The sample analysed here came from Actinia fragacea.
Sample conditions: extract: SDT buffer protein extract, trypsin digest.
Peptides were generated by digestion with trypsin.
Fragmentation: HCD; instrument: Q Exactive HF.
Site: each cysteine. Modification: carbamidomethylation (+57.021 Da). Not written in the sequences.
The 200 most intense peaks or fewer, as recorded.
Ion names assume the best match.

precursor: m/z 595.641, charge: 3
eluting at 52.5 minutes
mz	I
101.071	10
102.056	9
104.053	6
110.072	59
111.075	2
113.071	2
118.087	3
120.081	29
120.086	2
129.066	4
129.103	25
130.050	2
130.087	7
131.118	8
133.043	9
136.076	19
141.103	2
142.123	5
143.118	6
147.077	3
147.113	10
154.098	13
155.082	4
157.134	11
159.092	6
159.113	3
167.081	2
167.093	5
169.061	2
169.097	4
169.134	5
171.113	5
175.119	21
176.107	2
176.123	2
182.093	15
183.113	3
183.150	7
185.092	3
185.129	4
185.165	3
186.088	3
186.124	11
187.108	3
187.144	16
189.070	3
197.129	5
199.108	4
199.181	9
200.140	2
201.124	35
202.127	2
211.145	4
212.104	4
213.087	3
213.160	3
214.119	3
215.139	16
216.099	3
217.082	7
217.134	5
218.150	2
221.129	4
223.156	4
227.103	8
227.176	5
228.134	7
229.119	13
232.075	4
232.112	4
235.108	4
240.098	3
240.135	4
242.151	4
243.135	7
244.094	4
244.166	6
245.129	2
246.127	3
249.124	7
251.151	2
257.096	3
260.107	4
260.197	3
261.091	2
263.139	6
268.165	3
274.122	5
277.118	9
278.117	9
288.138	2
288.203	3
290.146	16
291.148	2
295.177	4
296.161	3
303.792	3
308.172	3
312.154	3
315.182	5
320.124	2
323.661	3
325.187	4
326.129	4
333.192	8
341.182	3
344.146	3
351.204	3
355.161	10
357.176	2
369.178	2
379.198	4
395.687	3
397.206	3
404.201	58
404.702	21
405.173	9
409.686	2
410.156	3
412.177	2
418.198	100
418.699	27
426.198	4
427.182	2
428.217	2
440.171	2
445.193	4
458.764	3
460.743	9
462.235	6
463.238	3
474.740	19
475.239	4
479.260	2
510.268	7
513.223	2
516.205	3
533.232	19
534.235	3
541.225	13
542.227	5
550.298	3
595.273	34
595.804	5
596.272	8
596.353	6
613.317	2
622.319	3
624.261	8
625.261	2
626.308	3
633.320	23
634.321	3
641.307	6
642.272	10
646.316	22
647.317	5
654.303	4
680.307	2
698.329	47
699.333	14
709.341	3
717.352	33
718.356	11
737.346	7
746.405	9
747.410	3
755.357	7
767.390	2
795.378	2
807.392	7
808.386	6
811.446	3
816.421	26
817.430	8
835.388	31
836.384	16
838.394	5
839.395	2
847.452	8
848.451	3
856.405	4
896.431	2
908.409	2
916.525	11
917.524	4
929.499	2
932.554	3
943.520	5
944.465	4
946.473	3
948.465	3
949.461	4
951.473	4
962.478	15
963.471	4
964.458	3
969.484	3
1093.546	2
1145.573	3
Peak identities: y1 175.119 | y2 290.146 | y3 405.173 | y4 533.232 | y5 646.316 | y5^2 323.661 | y6 717.352 | y7 816.421 | y8 929.499 | y10 1145.573 | b2 215.139 | b7 755.357 | b8 856.405 | b9 969.484 | y4-NH3 516.205 | b2-H2O 197.129 | b6-H2O 622.319 | b7-H2O 737.346 | b8-H2O 838.394 | b9-H2O 951.473 | a2 187.144 | Imm-Q 101.071 | Imm-E 102.056 | y1 isotope 176.123 | y2 isotope 291.148 | y4 isotope 534.235 | y5 isotope 647.317 | y6 isotope 718.356 | y7 isotope 817.430 | b8-H2O isotope 839.395
Suggested sequence: LTPEQADTIVALQDDR - confident, 99%
Modified residues: none
Chemical formula: C75H125N21O29
Theoretical neutral mass: 1783.8952 Da
Explained intensity: 18%
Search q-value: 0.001
Order taken from the database: L1-T2, P3-A6